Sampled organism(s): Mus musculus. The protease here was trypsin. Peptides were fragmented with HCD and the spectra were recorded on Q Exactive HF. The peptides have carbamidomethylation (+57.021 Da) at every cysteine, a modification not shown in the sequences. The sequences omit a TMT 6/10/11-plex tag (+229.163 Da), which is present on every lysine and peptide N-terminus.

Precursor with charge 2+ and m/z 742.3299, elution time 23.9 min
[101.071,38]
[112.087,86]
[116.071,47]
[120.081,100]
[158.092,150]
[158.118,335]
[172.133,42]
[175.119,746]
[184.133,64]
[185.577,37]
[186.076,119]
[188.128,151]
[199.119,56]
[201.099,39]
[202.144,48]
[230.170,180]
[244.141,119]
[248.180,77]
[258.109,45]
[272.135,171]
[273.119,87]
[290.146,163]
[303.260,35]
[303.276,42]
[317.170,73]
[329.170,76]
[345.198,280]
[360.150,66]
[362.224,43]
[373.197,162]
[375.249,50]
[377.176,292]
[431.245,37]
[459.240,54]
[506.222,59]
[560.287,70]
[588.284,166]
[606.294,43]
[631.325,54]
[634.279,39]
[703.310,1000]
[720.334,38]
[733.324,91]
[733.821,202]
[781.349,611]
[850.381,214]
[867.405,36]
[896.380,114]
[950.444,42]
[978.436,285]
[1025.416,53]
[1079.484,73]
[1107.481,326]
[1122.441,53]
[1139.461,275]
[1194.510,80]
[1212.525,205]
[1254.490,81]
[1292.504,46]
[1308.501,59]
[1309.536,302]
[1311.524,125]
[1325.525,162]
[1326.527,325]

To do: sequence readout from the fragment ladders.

Given a precursor m/z of 742.3299 and a charge of 2+, the neutral mass equals 1482.645 Da.

The y series is read from the C-terminus and starts from water plus a proton (19.018):
y1 175.119: +156.101 = R
y2 290.146: +115.027 = a gap consistent with D
y3 377.176: +87.030 = S
y4 506.222: +129.046 = E
y5 634.279: +128.057 = Q
y6 781.349: +147.070 = F
y7 896.380: +115.031 = D
y8 1025.416: +129.036 = E
y9 1139.461: +114.045 = N
Whole peptide (MH+) minus the last y ion: 344.19 = D with the terminal +229.16

For the b series, read from the N-terminus and start from a proton (1.007):
b1 345.198: +344.191 = D with the terminal +229.16
b2 459.240: +114.042 = N
b3 588.284: +129.044 = E
b4 703.310: +115.026 = D
b5 850.381: +147.071 = F
b6 978.436: +128.055 = Q
b7 1107.481: +129.045 = E
b8 1194.510: +87.029 = S
b9 1309.536: +115.026 = a gap consistent with D
From the last b ion to the whole peptide (MH+ - H2O): 156.11 = R

These steps get as far as DNEDFQES<115.026>R, leaving the gaps open.

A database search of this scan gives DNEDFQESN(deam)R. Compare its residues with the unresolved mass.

N(deam) accounts for the 115.026 gap (calc. 115.027).
The whole peptide comes to 1482.643 Da, against 1482.645 measured.

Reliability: secure, 99%
Annotated peaks: b4 703.310, y1 175.119, y6 781.349, b7 1107.481, b9 1309.536, y3 377.176, b6 978.436, b1 345.198, y9 1139.461, b5 850.381, precursor-NH3++ 733.821, cleaved tag 230.170, y2-H2O 272.135, b3 588.284, y2 290.146, y1-NH3 158.092, y7 896.380, immonium F 120.081, precursor-H2O++ 733.324, y2-NH3 273.119, immonium R-NH3 112.087, b8 1194.510, a7 1079.484, a3 560.287, y3-NH3 360.150, y4 506.222, b2 459.240, y8 1025.416, y9-NH3 1122.441, b9-NH3 1292.504, QE internal 258.109, a6 950.444, y5 634.279, immonium Q 101.071, a2 431.245